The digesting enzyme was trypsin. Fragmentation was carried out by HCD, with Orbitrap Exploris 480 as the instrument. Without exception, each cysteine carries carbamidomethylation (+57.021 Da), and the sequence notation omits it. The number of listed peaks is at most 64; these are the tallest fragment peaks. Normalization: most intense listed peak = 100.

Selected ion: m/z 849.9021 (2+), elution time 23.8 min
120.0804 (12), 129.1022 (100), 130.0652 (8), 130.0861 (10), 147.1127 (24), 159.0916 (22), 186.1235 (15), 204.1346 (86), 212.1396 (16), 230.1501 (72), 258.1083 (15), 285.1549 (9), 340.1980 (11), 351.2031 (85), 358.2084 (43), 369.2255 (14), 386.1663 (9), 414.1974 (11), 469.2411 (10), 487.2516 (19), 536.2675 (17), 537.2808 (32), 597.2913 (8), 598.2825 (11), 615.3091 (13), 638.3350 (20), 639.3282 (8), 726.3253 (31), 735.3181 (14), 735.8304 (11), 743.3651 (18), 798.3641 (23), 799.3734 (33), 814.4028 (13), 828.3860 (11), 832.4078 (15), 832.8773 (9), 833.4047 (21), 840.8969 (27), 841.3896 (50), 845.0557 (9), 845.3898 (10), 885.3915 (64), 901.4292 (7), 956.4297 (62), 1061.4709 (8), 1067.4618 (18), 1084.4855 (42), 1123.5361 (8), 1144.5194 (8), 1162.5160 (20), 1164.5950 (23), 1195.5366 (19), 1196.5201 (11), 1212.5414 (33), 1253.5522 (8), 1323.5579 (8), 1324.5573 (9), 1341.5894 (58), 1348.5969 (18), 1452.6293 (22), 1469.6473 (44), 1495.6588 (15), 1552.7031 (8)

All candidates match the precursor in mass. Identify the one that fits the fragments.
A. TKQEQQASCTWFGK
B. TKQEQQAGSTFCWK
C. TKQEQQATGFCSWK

Answer: A
Matching the b and y ions to the spectrum gives 25 for A, 17 for B and 16 for C.

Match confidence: 99%
Marked peaks:
m/z 120.0804: imm(F)
m/z 129.1022: y1-H2O
m/z 130.0861: y1-NH3
m/z 147.1127: y1
m/z 159.0916: imm(W)
m/z 186.1235: y2-H2O
m/z 204.1346: y2
m/z 212.1396: b2-H2O
m/z 230.1501: b2
m/z 258.1083: int. QE
m/z 340.1980: b3-H2O
m/z 351.2031: y3
m/z 358.2084: b3
m/z 386.1663: int. QEQ
m/z 469.2411: b4-H2O
m/z 487.2516: b4
m/z 537.2808: y4
m/z 597.2913: b5-H2O
m/z 598.2825: b5-NH3
m/z 615.3091: b5
m/z 638.3350: y5
m/z 726.3253: y12-H2O++
m/z 735.3181: y12++
m/z 743.3651: b6
m/z 798.3641: y6
m/z 799.3734: y13++
m/z 814.4028: b7
m/z 840.8969: prec-H2O++
m/z 841.3896: prec-NH3++
m/z 885.3915: y7
m/z 901.4292: b8
m/z 956.4297: y8
m/z 1061.4709: b9
m/z 1067.4618: y9-NH3
m/z 1084.4855: y9
m/z 1162.5160: b10
m/z 1212.5414: y10
m/z 1324.5573: y11-NH3
m/z 1341.5894: y11
m/z 1348.5969: b11
m/z 1452.6293: y12-NH3
m/z 1469.6473: y12
m/z 1495.6588: b12